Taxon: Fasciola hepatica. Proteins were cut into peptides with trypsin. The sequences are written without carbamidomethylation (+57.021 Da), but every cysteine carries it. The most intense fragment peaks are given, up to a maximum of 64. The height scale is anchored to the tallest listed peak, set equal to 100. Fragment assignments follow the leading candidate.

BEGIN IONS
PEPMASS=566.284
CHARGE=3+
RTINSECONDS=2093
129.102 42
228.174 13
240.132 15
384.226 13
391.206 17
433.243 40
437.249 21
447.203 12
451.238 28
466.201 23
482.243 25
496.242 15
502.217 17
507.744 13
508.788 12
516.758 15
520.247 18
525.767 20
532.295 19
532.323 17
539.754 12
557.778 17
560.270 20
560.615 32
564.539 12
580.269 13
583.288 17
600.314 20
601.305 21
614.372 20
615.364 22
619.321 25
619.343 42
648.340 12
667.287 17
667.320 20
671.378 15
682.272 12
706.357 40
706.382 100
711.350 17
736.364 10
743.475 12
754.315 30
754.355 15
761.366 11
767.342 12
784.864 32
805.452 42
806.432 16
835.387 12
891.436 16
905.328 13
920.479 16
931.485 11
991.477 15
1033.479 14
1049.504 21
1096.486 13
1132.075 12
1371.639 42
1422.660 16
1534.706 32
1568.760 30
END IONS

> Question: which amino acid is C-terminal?
Lysine, written K.

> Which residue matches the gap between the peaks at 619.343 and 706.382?
Between the peaks lies a gap of 87.039, matching serine (S), for which the residue mass is 87.032.

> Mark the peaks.
y4 433.243, y5 532.323, y6 619.343, y7 706.382, y8 805.452, y9 920.479, y10 1049.504, y13^2+ 711.350, y14 1568.760, y14^2+ 784.864, b3 391.206, b4 520.247, b5 648.340, b8 991.477, b8^2+ 496.242, b9^2+ 539.754, y1-H2O 129.102, y10-NH3^2+ 516.758, b14-NH3^2+ 767.342, prec-H2O^3+ 560.270, prec-NH3^3+ 560.615, int. DEKE 502.217

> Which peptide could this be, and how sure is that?
KFDEKEDVSSVTNAK
Confidence: 0.99

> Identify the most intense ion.
m/z 706.382 is assigned as y7, that is, the last 7 residues (SSVTNAK), charge 1+.

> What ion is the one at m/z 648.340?
You are looking at b5 at m/z 648.340, which corresponds to the first 5 residues (KFDEK), charge 1+.